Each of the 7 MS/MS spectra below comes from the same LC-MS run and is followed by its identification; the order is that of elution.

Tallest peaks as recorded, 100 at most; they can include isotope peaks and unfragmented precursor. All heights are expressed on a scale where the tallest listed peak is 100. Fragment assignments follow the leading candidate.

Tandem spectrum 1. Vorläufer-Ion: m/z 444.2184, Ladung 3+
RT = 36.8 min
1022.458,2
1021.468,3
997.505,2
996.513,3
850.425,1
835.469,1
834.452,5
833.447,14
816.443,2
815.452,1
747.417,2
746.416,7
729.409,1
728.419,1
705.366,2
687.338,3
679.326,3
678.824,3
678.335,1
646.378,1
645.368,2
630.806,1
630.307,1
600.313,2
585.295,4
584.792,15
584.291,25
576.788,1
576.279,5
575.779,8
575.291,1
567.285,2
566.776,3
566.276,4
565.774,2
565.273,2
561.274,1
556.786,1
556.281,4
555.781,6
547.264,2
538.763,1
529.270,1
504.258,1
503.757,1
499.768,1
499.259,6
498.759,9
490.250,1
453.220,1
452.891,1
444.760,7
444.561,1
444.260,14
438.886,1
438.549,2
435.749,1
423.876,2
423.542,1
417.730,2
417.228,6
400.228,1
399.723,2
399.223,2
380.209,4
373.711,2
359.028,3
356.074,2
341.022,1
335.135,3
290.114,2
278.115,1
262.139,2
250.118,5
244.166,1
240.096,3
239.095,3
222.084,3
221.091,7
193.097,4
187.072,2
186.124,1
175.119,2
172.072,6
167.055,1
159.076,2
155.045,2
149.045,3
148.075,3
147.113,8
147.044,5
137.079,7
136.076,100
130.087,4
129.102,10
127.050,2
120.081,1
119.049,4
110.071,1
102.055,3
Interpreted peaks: 147.113 [y1 +K], 262.139 [y2 +D], 645.368 [y5 +NRL], 746.416 [y6 +T], 373.711 [y6++], 833.447 [y7 +S], 417.228 [y7++], 996.513 [y8 +Y], 498.759 [y8++], 555.781 [y9++ +N], 584.291 [y10++ +G], 221.091 [b2 +YG], 335.135 [b3 +N], 129.102 [y1-H2O], 130.087 [y1-NH3], 490.250 [y8-NH3++], 547.264 [y9-NH3++], 575.291 [y10-H2O++], 575.779 [y10-NH3++], 193.097 [a2], 172.072 [int(GN)], 250.118 [int(NY-CO)], 278.115 [int(NY)], 499.259 [int(NRLD)], 136.076 [imm(Y)], 137.079 [imm(Y) isotope], 417.730 [y7++ isotope], 556.281 [y9++ isotope], 556.786 [y9++ 2nd isotope], 576.279 [y10-NH3++ isotope], 584.792 [y10++ isotope], 585.295 [y10++ 2nd isotope], 747.417 [y6 isotope], 834.452 [y7 isotope]
Potential peptides:
- YGNYSTNRLDK (confident, 99%)
PTMs: none | Precursor mass error: +1.5 ppm | Matched intensity: 67% | Backbone bonds with an ion: 8 of 10

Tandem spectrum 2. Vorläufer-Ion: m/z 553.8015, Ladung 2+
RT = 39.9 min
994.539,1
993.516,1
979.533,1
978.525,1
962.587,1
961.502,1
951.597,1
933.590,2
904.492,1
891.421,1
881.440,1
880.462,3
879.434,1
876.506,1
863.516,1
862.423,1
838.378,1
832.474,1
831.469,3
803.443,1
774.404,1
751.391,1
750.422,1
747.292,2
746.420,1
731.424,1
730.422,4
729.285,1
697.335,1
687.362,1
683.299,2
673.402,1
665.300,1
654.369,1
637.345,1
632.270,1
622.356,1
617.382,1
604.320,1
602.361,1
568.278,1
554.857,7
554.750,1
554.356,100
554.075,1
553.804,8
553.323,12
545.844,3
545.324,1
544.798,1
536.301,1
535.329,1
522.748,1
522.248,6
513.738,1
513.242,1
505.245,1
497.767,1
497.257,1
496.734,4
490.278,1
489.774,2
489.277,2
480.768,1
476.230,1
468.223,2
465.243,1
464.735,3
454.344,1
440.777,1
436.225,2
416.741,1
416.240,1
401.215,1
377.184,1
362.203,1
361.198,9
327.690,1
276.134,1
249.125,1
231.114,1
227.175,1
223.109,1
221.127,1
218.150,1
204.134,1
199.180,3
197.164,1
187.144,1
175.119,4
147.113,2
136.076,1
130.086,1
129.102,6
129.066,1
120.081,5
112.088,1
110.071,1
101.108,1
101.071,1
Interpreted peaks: 147.113 [y1 +K], 489.277 [y4 +GER], 602.361 [y5 +I], 673.402 [y6 +A], 730.422 [y7 +G], 831.469 [y8 +T], 416.240 [y8++], 978.525 [y9 +F], 129.066 [b2 +GA], 276.134 [b3 +F], 377.184 [b4 +T], 505.245 [b6 +GA], 129.102 [y1-H2O], 130.086 [y1-NH3], 961.502 [y9-NH3], 480.768 [y9-H2O++], 101.071 [a2], 544.798 [parent-H2O++], 553.804 [parent++], 101.108 [imm(K)], 112.088 [imm(R-NH3)], 120.081 [imm(F)], 416.741 [y8++ isotope], 490.278 [y4 isotope], 731.424 [y7 isotope], 832.474 [y8 isotope], 979.533 [y9 isotope]
Potential peptides:
- GAFTGAIGERK (confident, 99%)
PTMs: none | Precursor mass error: +0.4 ppm | Matched intensity: 18% | Backbone bonds with an ion: 7 of 10

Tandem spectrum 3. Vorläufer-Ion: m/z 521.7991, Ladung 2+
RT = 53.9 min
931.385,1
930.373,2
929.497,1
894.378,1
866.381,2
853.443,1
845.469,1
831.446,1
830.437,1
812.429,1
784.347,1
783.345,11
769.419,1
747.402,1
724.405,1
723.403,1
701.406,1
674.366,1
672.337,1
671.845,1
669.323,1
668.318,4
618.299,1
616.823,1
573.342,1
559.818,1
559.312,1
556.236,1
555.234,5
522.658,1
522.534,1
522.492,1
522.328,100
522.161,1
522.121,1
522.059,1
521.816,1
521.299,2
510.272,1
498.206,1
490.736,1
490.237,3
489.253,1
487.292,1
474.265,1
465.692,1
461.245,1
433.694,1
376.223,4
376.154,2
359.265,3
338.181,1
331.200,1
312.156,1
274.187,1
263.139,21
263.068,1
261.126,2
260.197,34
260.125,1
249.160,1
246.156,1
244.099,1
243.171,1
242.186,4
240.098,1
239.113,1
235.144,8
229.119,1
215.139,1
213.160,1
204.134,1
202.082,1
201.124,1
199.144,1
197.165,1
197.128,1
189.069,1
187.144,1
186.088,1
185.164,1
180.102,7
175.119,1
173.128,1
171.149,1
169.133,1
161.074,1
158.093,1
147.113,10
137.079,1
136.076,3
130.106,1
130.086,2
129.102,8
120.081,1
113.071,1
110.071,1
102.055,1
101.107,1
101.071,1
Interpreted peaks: 175.119 [y1 +R], 246.156 [y2 +A], 474.265 [y4 +ID], 573.342 [y5 +V], 701.406 [y6 +Q], 830.437 [y7 +E], 929.497 [y8 +V], 213.160 [b2 +LV], 158.093 [y1-NH3], 812.429 [y7-H2O], 185.164 [a2], 101.071 [imm(Q)], 102.055 [imm(E)], 831.446 [y7 isotope]
Potential peptides:
- LVEQVIDAR (fairly confident, 90%)
PTMs: none | Precursor mass error: +1.7 ppm | Matched intensity: 3% | Backbone bonds with an ion: 7 of 8
Further peaks fit a co-eluting peptide: LM[+15.9949]DIGC[+57.0215]YR (2+), giving 261.126 [b2], 338.181 [y2], 376.154 [b3], 555.234 [y4], 668.318 [y5], 783.345 [y6]

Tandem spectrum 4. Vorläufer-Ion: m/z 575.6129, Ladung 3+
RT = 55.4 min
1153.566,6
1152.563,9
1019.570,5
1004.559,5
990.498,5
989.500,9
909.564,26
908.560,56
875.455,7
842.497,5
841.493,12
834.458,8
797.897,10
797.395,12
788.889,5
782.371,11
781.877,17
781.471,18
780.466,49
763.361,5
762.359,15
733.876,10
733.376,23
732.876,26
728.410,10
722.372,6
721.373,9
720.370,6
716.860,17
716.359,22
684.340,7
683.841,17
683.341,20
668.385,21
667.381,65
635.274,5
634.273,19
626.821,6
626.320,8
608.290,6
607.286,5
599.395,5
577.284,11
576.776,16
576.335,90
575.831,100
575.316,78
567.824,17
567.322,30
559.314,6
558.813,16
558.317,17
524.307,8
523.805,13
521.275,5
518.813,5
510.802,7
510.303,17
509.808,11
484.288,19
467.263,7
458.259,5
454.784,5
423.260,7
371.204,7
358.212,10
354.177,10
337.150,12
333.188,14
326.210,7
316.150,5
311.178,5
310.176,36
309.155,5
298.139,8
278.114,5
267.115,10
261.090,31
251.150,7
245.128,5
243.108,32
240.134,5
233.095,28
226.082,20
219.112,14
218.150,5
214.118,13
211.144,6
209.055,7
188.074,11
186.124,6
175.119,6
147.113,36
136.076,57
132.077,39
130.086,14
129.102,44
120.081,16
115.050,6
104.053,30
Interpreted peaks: 175.119 [y1 +R], 333.188 [y3 +TG], 634.273 [y6 +GED], 875.455 [y8 +IK], 989.500 [y9 +N], 1152.563 [y10 +Y], 626.320 [y11++ +V], 683.341 [y12++ +N], 732.876 [y13++ +V], 797.395 [y14++ +E], 261.090 [b2 +ME], 788.889 [y14-NH3++], 233.095 [a2], 104.053 [imm(M)], 136.076 [imm(Y)], 626.821 [y11++ isotope], 635.274 [y6 isotope], 683.841 [y12++ isotope], 684.340 [y12++ 2nd isotope], 733.376 [y13++ isotope], 733.876 [y13++ 2nd isotope], 797.897 [y14++ isotope], 990.498 [y9 isotope], 1153.566 [y10 isotope]
Potential peptides:
- MEVNVYNIKGEDTGR (confident, 99%)
PTMs: none | Precursor mass error: -1.8 ppm | Matched intensity: 22% | Backbone bonds with an ion: 10 of 14
Further peaks fit a co-eluting peptide: NQKLPFIYK (2+), giving 147.113 [y1], 243.108 [b2], 310.176 [y2], 371.204 [b3], 423.260 [y3], 484.288 [b4], 667.381 [y5], 728.410 [b6], 780.466 [y6], 841.493 [b7], 908.560 [y7], 1004.559 [b8]

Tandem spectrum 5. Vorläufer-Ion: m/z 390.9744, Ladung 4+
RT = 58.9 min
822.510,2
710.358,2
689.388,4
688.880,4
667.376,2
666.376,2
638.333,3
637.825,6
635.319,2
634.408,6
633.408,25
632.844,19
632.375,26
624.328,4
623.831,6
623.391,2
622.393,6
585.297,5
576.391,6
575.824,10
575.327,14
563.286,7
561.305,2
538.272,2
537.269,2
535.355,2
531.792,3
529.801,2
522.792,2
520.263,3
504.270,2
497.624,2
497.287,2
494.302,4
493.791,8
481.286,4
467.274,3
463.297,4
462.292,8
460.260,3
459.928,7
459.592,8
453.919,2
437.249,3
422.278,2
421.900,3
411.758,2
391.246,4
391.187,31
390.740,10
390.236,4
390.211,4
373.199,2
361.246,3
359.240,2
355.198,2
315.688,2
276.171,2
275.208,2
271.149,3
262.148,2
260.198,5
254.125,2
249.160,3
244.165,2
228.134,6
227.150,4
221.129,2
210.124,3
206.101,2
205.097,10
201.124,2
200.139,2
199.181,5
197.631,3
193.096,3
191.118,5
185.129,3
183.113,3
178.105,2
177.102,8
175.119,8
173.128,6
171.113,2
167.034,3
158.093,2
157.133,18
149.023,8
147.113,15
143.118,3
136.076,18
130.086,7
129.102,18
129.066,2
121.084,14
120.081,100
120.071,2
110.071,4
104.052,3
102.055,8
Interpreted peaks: 147.113 [y1 +K], 275.208 [y2 +K], 422.278 [y3 +F], 535.355 [y4 +L], 622.393 [y5 +S], 822.510 [y7 +SL], 411.758 [y7++], 271.149 [b2 +NR], 481.286 [b4 +PI], 129.102 [y1-H2O], 130.086 [y1-NH3], 359.240 [y6-H2O++], 467.274 [y8-H2O++], 531.792 [y9-H2O++], 254.125 [b2-NH3], 561.305 [b10-H2O++], 635.319 [b11-NH3++], 102.055 [imm(E)], 120.081 [imm(F)], 121.084 [imm(F) isotope], 623.391 [y5 isotope]
Potential peptides:
- NRPIEESLSLFKK (confident, 99%)
PTMs: none | Precursor mass error: +0.9 ppm | Matched intensity: 32% | Backbone bonds with an ion: 8 of 12

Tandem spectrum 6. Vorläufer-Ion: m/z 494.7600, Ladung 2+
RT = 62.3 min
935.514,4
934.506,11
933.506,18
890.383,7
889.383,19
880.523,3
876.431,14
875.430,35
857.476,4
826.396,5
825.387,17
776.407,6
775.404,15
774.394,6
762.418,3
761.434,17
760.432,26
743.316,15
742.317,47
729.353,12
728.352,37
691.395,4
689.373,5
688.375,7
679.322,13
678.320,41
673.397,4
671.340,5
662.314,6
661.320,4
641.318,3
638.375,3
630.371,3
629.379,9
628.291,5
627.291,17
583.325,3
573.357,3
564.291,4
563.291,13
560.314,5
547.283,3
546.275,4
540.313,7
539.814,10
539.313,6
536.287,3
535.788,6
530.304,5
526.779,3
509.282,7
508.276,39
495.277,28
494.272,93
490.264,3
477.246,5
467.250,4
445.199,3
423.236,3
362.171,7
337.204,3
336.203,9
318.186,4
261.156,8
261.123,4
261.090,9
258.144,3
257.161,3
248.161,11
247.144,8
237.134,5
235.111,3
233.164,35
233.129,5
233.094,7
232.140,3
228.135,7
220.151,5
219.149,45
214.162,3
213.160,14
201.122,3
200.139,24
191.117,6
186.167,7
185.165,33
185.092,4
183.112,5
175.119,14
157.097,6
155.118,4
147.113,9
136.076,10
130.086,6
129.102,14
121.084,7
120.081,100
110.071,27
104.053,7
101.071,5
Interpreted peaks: 147.113 [y1 +K], 248.161 [y2 +T], 508.276 [y4 +PY], 671.340 [y5 +Y], 875.430 [y7 +FG], 261.156 [b2 +IF], 129.102 [y1-H2O], 130.086 [y1-NH3], 490.264 [y4-H2O], 233.164 [a2], 120.081 [imm(F)], 136.076 [imm(Y)], 121.084 [imm(F) isotope], 509.282 [y4 isotope], 876.431 [y7 isotope]
Potential peptides:
- IFGYPYTK (confident, 99%)
PTMs: none | Precursor mass error: -1.1 ppm | Matched intensity: 25% | Backbone bonds with an ion: 6 of 7
Further peaks fit a co-eluting peptide: VFDGM[+15.9949]TFR (2+), giving 175.119 [y1], 247.144 [b2], 362.171 [b3], 423.236 [y3], 627.291 [y5], 742.317 [y6], 889.383 [y7]

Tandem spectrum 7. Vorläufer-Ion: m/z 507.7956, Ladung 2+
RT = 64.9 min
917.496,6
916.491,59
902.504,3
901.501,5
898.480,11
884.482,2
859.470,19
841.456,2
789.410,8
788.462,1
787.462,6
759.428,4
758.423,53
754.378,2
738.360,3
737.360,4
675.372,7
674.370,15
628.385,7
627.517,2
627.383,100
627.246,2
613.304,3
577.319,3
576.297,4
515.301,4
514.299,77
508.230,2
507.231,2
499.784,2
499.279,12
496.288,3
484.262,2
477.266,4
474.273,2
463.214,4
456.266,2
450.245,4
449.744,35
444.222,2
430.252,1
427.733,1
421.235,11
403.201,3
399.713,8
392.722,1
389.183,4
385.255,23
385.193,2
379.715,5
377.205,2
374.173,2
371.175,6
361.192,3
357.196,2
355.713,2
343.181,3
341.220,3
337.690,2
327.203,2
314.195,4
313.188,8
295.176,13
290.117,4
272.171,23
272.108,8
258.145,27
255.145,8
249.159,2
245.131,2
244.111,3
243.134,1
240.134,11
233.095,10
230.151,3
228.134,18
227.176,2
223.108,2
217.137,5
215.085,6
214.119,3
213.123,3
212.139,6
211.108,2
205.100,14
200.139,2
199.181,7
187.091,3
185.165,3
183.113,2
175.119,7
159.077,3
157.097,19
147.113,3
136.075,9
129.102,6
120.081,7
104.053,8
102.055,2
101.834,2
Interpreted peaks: 147.113 [y1 +K], 377.205 [y3 +TE], 577.319 [y5 +SL], 674.370 [y6 +P], 337.690 [y6++], 787.462 [y7 +L], 901.501 [y8 +N], 228.134 [b2 +IN], 341.220 [b3 +L], 129.102 [y1-H2O], 258.145 [y2-H2O], 884.482 [y8-NH3], 211.108 [b2-NH3], 200.139 [a2], 499.279 [parent-NH3++], 102.055 [imm(E)], 499.784 [parent-NH3++ isotope], 675.372 [y6 isotope], 788.462 [y7 isotope], 902.504 [y8 isotope]
Potential peptides:
- INLPSLTEK (fairly confident, 90%)
PTMs: none | Precursor mass error: +0.9 ppm | Matched intensity: 15% | Backbone bonds with an ion: 6 of 8
Further peaks fit a co-eluting peptide: VGTMIEIPR (2+), giving 157.097 [b2], 175.119 [y1], 272.171 [y2], 385.255 [y3], 389.183 [b4], 514.299 [y4], 627.383 [y5], 758.423 [y6], 841.456 [b8], 859.470 [y7], 916.491 [y8]

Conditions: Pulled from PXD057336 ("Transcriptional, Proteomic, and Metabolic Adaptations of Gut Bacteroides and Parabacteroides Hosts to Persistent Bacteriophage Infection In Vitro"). Protease for the digest: trypsin. Instrument and fragmentation method: Orbitrap Exploris 480, HCD.